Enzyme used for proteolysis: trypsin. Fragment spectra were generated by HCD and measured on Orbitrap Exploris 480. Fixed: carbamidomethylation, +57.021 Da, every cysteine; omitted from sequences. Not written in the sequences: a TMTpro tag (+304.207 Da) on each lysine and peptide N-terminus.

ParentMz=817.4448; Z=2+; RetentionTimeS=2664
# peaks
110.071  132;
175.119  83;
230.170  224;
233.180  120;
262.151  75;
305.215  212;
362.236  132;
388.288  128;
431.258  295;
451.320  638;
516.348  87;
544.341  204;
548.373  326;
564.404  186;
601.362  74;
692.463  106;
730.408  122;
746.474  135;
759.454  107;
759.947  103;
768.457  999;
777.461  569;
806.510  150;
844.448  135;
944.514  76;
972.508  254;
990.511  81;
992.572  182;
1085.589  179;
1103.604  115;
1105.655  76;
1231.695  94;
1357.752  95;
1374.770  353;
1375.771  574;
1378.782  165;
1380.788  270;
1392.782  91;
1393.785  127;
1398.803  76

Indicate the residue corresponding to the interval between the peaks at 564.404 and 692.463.
The spacing of 128.059 matches glutamine (Q), whose residue mass is 128.059.

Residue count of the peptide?
Peptide length = 9 residues.

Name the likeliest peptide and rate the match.
1. GS[Phospho]IGENQIK (0.99)

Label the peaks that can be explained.
  451.320 y1
  564.404 y2
  692.463 y3
  806.510 y4
  992.572 y6
  1105.655 y7
  362.236 b1
  431.258 b2-H3PO4
  544.341 b3-H3PO4
  601.362 b4-H3PO4
  730.408 b5-H3PO4
  844.448 b6-H3PO4
  972.508 b7-H3PO4
  1085.589 b8-H3PO4
  768.457 parent-H3PO4++
  305.215 intact tag

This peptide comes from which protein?
Isoform 4 of Caldesmon (CALD1, Q05682-4), residues 201 to 209.

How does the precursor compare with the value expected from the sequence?
The calculated m/z is 817.4439, so the error is +1.0 ppm.